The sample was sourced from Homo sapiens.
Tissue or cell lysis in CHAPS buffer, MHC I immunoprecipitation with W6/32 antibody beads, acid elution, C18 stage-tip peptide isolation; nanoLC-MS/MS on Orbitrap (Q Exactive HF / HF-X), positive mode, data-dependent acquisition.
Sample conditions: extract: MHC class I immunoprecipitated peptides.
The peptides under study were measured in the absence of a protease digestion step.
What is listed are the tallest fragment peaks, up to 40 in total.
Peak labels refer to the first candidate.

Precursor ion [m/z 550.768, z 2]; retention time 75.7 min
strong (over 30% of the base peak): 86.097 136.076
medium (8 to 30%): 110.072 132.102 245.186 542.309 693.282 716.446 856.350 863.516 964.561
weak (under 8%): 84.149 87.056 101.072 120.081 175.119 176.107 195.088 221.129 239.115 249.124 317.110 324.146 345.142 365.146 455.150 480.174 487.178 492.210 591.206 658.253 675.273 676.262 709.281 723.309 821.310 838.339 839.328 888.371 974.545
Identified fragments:
132.102 → y1
245.186 → y2
249.124 → b2
492.210 → b4
693.282 → b6
856.350 → b7
675.273 → b6-H2O
676.262 → b6-NH3
838.339 → b7-H2O
839.328 → b7-NH3
221.129 → a2
317.110 → int DSN
345.142 → int TQD
365.146 → int SNY
480.174 → int DSNY
86.097 → Imm-L/I
87.056 → Imm-N
101.072 → Imm-Q
120.081 → Imm-F
136.076 → Imm-Y
Likeliest peptide: FTQDSNYLL
Reliability: 0.99
Close rivals: none
Modified residues: none; Chemical formula: C50H73N11O17; Monoisotopic mass: 1099.5186 Da; From protein: Serine-threonine kinase receptor-associated protein (STRAP, Q9Y3F4); Taxon: Homo sapiens; Residues the ladder does not order: F1-T2, Q3-D4, S5-N6